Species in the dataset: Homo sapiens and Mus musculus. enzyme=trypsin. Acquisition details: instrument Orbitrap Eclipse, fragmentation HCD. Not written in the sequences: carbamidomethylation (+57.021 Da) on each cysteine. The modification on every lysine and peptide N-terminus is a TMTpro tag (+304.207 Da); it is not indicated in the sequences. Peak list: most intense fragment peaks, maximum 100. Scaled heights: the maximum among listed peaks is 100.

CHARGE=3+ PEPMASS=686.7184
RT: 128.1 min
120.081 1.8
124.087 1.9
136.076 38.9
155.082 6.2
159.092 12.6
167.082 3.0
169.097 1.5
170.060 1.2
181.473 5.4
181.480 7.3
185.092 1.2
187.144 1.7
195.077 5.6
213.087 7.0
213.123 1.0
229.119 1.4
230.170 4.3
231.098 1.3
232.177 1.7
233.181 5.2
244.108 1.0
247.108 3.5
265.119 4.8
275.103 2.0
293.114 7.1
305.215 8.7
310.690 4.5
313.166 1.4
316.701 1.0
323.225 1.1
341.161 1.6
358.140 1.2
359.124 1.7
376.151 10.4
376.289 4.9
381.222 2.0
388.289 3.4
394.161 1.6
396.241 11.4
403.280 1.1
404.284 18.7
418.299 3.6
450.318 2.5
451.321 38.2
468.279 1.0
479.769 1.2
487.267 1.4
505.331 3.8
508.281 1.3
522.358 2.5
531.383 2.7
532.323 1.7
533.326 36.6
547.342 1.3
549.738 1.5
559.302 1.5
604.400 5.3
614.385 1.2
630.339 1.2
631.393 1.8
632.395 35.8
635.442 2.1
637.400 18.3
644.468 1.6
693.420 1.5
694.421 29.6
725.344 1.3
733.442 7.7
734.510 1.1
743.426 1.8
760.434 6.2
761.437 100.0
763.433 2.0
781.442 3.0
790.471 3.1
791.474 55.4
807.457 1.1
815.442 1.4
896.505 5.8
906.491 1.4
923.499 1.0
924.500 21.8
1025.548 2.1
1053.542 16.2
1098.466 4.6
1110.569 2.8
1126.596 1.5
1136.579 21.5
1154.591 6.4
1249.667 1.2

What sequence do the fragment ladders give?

The neutral mass is 2057.133 Da for the 3+ precursor at m/z 686.7184.

y series, C-terminal residue first, counted from water plus a proton (19.018):
y1 451.321: +432.303 = K(+304.21)
y2 637.400: +186.079 = W
y3 694.421: +57.021 = G
y4 791.474: +97.053 = P
Step from the final y ion to the whole peptide (MH+): 1266.67 = a gap (residues unknown)

b ladder (N-terminus first), start = proton (1.007):
b1 404.284: +403.277 = V with the terminal +304.21
b2 533.326: +129.042 = E
b3 632.395: +99.069 = V
b4 761.437: +129.042 = E
b5 924.500: +163.063 = Y
b6 1053.542: +129.042 = E
b7 1154.591: +101.049 = T

b 1154.591 plus y 791.474 differs from the neutral mass plus two protons by 113.08 = L/I

Spectrum assigned to VEVEYETLPGWK (calc. 2057.133 Da). Note that the steps do not separate L from I.

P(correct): 99%
Fragment annotation:
136.076  immonium Y
155.082  PG internal
159.092  immonium W
213.087  ET-H2O internal
229.119  EV internal
231.098  ET internal
244.108  GW internal
265.119  EY-CO internal
275.103  EY-H2O internal
293.114  EY internal
305.215  intact tag
310.690  y2-NH3^2
341.161  PGW internal
376.151  YET-H2O internal
376.289  a1
394.161  YET internal
396.241  y4^2
404.284  b1
451.321  y1
505.331  a2
533.326  b2
604.400  a3
614.385  b3-H2O
632.395  b3
637.400  y2
694.421  y3
733.442  a4
743.426  b4-H2O
761.437  b4
791.474  y4
896.505  a5
906.491  b5-H2O
924.500  b5
1025.548  a6
1053.542  b6
1126.596  a7
1136.579  b7-H2O
1154.591  b7
1249.667  b8-H2O